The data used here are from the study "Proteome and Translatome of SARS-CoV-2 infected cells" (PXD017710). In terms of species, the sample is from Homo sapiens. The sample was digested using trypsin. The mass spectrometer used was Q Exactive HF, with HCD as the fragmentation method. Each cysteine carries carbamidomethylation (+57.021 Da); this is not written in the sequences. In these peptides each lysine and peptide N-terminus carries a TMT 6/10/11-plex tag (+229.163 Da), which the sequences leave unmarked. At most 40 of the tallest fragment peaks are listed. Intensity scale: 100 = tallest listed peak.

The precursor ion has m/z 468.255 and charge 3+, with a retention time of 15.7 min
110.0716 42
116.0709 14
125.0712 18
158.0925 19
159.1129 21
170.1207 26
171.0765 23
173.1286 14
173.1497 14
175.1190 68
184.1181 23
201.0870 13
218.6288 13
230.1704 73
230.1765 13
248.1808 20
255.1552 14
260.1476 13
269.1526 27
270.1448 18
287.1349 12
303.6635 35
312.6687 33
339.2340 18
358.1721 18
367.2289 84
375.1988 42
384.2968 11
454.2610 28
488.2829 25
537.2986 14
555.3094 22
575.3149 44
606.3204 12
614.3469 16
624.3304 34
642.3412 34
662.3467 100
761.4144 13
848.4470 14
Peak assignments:
| m/z | ion |
|---|---|
| 175.1190 | y(1) +R |
| 375.1988 | y(3) +AE |
| 488.2829 | y(4) +L |
| 575.3149 | y(5) +S |
| 662.3467 | y(6) +S |
| 761.4144 | y(7) +V |
| 848.4470 | y(8) +S |
| 367.2289 | b(1) +H |
| 184.1181 | b(1)^2 |
| 454.2610 | b(2) +S |
| 555.3094 | b(3) +T |
| 642.3412 | b(4) +S |
| 158.0925 | y(1)-17 |
| 287.1349 | y(2)-17 |
| 358.1721 | y(3)-17 |
| 218.6288 | b(2)-18^2 |
| 537.2986 | b(3)-18 |
| 269.1526 | b(3)-18^2 |
| 624.3304 | b(4)-18 |
| 312.6687 | b(4)-18^2 |
| 339.2340 | a(1) |
| 614.3469 | a(4) |
| 201.0870 | int AE |
| 110.0716 | H immonium |
| 230.1704 | tag ion |
Top candidate: HSTSVSSLAER
Est. probability: 0.99
Modified residues: only the fixed ones | Molecular formula: C55[13C]4H100N17[15N]O21 | Bond coverage: 9 of 10 | Measured neutral mass: 1401.743 Da | Order taken from the database: A9-E10